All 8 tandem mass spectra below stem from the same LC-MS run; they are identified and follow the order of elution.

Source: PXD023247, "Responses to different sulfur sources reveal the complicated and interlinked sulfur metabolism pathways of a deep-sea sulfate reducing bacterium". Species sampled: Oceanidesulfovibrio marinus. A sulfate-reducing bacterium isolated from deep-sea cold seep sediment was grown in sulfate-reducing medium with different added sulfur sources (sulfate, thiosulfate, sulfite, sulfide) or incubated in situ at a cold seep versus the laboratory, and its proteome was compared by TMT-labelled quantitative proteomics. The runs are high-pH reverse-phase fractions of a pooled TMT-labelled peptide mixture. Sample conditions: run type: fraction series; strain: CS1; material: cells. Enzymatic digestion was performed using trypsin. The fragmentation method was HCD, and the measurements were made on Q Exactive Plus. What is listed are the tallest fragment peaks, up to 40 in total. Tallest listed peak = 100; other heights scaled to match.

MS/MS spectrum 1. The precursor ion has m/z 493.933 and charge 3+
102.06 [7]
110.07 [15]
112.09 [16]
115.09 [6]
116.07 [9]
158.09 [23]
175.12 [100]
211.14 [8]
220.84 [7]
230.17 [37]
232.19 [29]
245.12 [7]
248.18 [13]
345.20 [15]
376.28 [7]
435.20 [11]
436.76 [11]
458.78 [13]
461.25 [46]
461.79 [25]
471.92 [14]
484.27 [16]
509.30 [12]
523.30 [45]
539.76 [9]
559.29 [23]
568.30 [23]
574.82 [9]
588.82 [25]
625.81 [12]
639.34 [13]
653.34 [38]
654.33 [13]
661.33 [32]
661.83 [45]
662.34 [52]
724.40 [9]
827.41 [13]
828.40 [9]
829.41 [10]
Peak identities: Imm-E (102.06), Imm-R-NH3 (112.09), y1-NH3 (158.09), y1 (175.12), cleaved tag (230.17), b1 (345.20), y3 (435.20), b4++ (458.78), y5++ (461.25), b5++ (523.30), b3 (559.29), y7++ (568.30), b6++ (588.82), b7++ (653.34)
Proposed peptide: [+229.1629]-DVDK[+229.1629]EMER
Posterior probability: 0.99
Organism: Oceanidesulfovibrio marinus
Precursor neutral mass: 1478.777 Da

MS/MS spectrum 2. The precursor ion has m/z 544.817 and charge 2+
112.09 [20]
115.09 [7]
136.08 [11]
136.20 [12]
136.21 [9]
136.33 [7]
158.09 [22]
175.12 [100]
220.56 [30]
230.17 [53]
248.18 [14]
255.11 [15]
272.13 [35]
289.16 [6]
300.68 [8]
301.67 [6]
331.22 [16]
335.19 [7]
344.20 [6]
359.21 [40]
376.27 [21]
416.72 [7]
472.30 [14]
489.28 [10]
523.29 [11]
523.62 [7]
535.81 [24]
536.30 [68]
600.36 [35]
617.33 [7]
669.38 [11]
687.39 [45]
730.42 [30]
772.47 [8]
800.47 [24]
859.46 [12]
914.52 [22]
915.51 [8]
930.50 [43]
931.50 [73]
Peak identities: Imm-R-NH3 (112.09), y1-NH3 (158.09), y1 (175.12), cleaved tag (230.17), y2-NH3 (272.13), y2 (289.16), a1 (331.22), b1 (359.21), b2 (472.30), y4 (489.28), parent-H2O++ (535.81), parent-NH3++ (536.30), b3 (600.36), y5 (617.33), b4-H2O (669.38), b4 (687.39), y6 (730.42), a5 (772.47), b5 (800.47), b6 (914.52)
Proposed peptide: [+229.1629]-ELQSLNR
Posterior probability: 0.99
Precursor neutral mass: 1087.619 Da

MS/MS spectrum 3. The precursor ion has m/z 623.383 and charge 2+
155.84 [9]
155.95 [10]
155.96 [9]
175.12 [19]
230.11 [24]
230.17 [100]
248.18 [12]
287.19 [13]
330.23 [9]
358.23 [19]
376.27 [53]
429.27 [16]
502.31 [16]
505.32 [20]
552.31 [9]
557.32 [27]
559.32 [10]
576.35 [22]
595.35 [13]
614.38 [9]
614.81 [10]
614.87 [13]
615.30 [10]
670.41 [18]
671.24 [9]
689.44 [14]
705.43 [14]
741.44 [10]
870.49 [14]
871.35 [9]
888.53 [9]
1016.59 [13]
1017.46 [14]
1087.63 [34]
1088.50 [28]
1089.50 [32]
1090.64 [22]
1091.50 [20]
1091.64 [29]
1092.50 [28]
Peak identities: cleaved tag (230.17), b1 (287.19), a2 (330.23), b2 (358.23), y1 (376.27), b3 (429.27), y2 (505.32), b4 (557.32), y3-NH3 (559.32), y3 (576.35), parent-H2O++ (614.38), parent-NH3++ (614.87), b5 (670.41), y4 (689.44), b6 (741.44), b7 (870.49), y6 (888.53)
Proposed peptide: [+229.1629]-GAAQLAEK[+229.1629]
Posterior probability: 0.99
Organism: Oceanidesulfovibrio marinus
Precursor neutral mass: 1244.751 Da

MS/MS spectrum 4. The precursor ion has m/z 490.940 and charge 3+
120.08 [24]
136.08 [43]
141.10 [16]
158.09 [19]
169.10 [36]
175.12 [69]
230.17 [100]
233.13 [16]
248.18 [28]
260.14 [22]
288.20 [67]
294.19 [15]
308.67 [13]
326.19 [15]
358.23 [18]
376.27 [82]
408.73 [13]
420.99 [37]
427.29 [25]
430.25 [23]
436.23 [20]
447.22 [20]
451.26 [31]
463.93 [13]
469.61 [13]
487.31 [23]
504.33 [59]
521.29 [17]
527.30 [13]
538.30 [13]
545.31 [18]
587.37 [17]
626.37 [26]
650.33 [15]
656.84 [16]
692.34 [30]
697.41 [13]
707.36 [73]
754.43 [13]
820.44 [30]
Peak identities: Imm-Y (136.08), cleaved tag (230.17), y3-CH4SO++ (294.19), y3++ (326.19), b1 (358.23), y1 (376.27), parent-CH4SO+++ (469.61), y2-NH3 (487.31), y2 (504.33), b2 (521.29), y3-CH4SO (587.37), b3 (650.33), b4 (707.36), b5 (820.44)
Proposed peptide: [+229.1629]-QYEGLM[+15.9949]QK[+229.1629]
Posterior probability: 0.99
Organism: Oceanidesulfovibrio marinus
Precursor neutral mass: 1469.798 Da

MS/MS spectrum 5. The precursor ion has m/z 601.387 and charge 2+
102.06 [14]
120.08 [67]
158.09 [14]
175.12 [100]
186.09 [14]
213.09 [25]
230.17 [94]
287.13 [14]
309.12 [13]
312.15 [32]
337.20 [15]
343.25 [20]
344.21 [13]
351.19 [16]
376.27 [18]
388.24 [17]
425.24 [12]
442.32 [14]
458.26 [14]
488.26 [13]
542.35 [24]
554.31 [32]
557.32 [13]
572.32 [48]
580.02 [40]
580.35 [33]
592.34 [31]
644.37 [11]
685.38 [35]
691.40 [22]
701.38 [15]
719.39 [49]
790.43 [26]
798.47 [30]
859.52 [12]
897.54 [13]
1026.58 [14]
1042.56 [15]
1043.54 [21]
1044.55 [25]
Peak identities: cleaved tag (230.17), b1 (343.25), y1 (376.27), b2 (442.32), y6 (859.52)
Proposed peptide: [+229.1629]-LVQAGQK[+229.1629]
Posterior probability: 0.90
Precursor neutral mass: 1200.759 Da
Another precursor seems to contribute: [+229.1629]-NNVGALVER (2+), giving y1 (175.12), b2 (458.26), b3 (557.32), y6 (644.37), b5 (685.38), b6 (798.47), b7 (897.54), b8 (1026.58)

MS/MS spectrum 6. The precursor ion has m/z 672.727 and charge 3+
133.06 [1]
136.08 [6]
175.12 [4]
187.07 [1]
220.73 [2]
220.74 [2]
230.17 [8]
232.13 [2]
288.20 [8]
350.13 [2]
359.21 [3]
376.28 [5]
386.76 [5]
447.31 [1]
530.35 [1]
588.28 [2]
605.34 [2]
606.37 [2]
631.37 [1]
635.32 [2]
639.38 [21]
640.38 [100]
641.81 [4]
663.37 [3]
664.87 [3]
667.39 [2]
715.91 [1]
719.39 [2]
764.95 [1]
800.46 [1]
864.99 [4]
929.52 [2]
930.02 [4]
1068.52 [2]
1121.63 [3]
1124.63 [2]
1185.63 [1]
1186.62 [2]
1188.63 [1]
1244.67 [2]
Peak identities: y1 (175.12), cleaved tag (230.17), y2 (288.20), b3++ (386.76), b10++ (764.95), b11++ (800.46), b12++ (864.99), y11 (1244.67)
Proposed peptide: [+229.1629]-NAK[+229.1629]PPFSQTVAELR
Posterior probability: 0.90
Organism: Oceanidesulfovibrio marinus
Precursor neutral mass: 2015.159 Da

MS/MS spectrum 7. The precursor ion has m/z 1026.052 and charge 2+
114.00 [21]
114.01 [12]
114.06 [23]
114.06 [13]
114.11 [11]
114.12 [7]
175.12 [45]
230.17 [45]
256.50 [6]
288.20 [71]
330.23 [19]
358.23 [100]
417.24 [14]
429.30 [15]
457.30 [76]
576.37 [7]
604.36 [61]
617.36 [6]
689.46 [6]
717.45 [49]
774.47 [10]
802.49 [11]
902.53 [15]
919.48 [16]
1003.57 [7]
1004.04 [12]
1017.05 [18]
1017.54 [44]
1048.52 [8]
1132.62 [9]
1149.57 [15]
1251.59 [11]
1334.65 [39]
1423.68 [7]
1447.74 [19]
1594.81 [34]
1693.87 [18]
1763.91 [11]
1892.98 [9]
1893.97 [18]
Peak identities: y1 (175.12), cleaved tag (230.17), y2 (288.20), a1 (330.23), b1 (358.23), y3 (417.24), a2 (429.30), b2 (457.30), a3 (576.37), b3 (604.36), y5 (617.36), a4 (689.46), b4 (717.45), b5 (774.47), b6 (902.53), y8 (919.48), b7 (1003.57), parent-H2O++ (1017.05), parent-NH3++ (1017.54), y9 (1048.52), b8 (1132.62), y10 (1149.57), y12 (1334.65), y13 (1447.74), y14 (1594.81), y15 (1693.87), b14 (1763.91)
Proposed peptide: [+229.1629]-QVFLGQTESSQTVEIR
Posterior probability: 0.99
Precursor neutral mass: 2050.089 Da

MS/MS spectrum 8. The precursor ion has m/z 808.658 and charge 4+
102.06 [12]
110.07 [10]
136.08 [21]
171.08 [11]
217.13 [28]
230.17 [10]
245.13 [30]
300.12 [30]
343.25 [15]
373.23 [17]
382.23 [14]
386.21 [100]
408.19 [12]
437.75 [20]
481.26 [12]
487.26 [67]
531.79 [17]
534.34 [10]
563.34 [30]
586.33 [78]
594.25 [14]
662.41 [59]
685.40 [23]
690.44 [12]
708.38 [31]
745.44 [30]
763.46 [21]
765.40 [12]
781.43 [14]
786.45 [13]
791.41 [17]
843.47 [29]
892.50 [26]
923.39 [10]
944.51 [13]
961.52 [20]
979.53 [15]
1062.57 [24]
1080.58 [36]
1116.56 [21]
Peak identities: Imm-E (102.06), Imm-Y (136.08), internal PF-CO (217.13), cleaved tag (230.17), internal PF (245.13), y4 (386.21), internal PFY (408.19), y5 (487.26), b3 (563.34), y6 (586.33), internal PFYGE (594.25), b4 (662.41), y7 (685.40), b5-H2O (745.44), b5 (763.46), y8 (786.45), y9 (843.47), b6 (892.50), y10 (944.51), b7-H2O (961.52), b7 (979.53), b8-H2O (1062.57), b8 (1080.58), y12 (1116.56)
Proposed peptide: [+229.1629]-GYLVTESTPFYGESGGQLGDTGTVVTPGGR
Posterior probability: 0.90
Organism: Oceanidesulfovibrio marinus
Precursor neutral mass: 3230.603 Da